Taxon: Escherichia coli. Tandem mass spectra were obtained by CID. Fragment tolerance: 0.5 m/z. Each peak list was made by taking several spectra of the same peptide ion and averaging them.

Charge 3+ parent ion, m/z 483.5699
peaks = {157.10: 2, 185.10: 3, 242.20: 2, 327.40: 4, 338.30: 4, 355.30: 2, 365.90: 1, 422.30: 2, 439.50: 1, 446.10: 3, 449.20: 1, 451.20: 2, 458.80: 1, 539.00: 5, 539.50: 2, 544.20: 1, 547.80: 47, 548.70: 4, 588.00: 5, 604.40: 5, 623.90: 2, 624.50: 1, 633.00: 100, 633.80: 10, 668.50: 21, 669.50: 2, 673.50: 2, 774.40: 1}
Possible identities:
1. LAGIC[Carbamidomethyl]GSDSHIYR [high]
Chemical formula: C61H97N19O20S; Explained intensity: 80%; Bonds covered: 6 of 12; Protein match: Starvation-sensing protein RspB (rspB, P38105)
Peak annotations:
185.10: b2
242.20: b3
446.10: y12 3+
451.20: y3
539.00: y9-H2O 2+
547.80: y9 2+
604.40: y10 2+
633.00: y11 2+
668.50: y12 2+
774.40: b8